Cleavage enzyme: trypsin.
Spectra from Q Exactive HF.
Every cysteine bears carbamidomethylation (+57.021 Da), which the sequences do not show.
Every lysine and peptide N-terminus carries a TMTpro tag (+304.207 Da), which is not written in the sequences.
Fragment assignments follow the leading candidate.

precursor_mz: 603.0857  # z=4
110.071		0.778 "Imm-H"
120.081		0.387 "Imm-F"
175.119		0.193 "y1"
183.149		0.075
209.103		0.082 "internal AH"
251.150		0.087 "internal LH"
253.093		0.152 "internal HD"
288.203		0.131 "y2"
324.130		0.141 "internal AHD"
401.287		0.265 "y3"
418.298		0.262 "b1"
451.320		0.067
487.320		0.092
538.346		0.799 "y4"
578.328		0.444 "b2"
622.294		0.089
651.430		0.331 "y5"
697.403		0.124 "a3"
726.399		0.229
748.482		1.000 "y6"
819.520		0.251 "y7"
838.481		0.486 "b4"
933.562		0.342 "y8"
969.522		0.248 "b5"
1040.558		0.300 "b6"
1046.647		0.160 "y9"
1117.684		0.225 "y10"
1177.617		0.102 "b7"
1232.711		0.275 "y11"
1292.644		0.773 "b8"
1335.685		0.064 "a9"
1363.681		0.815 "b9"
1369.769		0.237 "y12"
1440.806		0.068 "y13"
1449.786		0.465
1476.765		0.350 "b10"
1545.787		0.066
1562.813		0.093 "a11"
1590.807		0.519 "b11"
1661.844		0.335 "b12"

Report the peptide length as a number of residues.
18 amino acid residues.

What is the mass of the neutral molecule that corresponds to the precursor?
Using (m/z − 1.00728) × 4, the mass is 2408.314 Da.

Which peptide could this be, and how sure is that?
ICFLMAHDALNAPLHILR
Chance of being right: 0.99

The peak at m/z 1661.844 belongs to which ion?
At m/z 1661.844 the ion is b12, which denotes the first 12 residues (ICFLMAHDALNA), charge 1+.

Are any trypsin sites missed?
No missed sites.

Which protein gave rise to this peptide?
Zinc finger ZZ-type and EF-hand domain containing 1 (Zzef1, D3ZG78), residues 2469 to 2486.

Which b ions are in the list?
b1, b2, b4, b5, b6, b7, b8, b9, b10, b11 and b12.